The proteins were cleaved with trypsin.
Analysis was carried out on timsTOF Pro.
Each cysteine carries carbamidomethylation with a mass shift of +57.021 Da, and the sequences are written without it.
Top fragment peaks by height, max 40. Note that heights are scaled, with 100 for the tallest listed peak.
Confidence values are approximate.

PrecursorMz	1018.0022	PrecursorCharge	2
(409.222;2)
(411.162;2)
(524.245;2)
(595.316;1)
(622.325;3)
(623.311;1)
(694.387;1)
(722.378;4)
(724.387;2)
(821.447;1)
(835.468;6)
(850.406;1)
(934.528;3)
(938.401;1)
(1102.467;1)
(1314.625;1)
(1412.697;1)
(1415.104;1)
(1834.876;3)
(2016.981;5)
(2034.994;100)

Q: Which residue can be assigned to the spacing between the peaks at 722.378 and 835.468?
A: gap=113.090; residue=leucine or isoleucine (L/I); residue mass=113.084

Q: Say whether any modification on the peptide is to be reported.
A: No, none to report.

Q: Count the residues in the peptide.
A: A total of 17 residues.

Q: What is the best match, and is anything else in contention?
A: ISHADVVLVYCMNEEKK (99%)

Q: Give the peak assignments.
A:
* 409.222 = b4
* 524.245 = b5
* 595.316 = a6
* 623.311 = b6
* 694.387 = a7
* 722.378 = b7
* 835.468 = b8
* 934.528 = b9
* 938.401 = y7
* 1412.697 = y11
* 1834.876 = y15
* 2034.994 = precursor

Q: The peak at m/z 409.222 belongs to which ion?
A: That's b4 at m/z 409.222, in other words the first 4 residues (ISHA), charge 1+.

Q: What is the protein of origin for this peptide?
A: Beta-2-glycoprotein 1 (GSONMT00027813001, A0A060YZ76, Oncorhynchus mykiss), residues 293 to 309 (shared; other genes: 1).

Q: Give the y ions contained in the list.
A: y7, y11 and y15.

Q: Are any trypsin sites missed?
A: The chain stayed uncut after K16, which makes 1.